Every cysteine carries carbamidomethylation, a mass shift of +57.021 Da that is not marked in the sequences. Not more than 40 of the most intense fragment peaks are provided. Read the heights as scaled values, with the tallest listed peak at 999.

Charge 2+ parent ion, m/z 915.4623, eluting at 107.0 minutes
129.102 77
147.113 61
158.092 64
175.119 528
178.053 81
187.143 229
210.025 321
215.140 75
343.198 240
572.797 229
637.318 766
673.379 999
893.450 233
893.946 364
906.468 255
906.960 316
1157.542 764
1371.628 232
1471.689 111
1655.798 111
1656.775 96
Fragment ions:
y1	175.119
y5	673.379
y9(2+)	572.797
y10(2+)	637.318
b2	215.140
b3	343.198
b10	1157.542
b12	1471.689
b14	1655.798
y1-NH3	158.092
y11-NH3	1371.628
a2	187.143
precursor-H2O(2+)	906.468
precursor-NH3(2+)	906.960
Candidate sequences:
  TLQVDEAERDWQALR, probability 99%
Matched intensity: 80%
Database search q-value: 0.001
Protein match: Pyochelin synthetase PchE (pchE, G3XCV2)
Organism: Pseudomonas aeruginosa
Precursor neutral mass: 1828.910 Da
Order not fixed by the main ion series: T1-L2, V4-D5, A7-D10, W11-Q12, A13-L14

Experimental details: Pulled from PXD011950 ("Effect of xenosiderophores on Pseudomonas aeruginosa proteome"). The sample was obtained from Pseudomonas aeruginosa PAO1. The sample: strain: PAO1; material: cell lysate; medium: iron-starvation medium. The proteins were cleaved with trypsin. The data come from Q Exactive.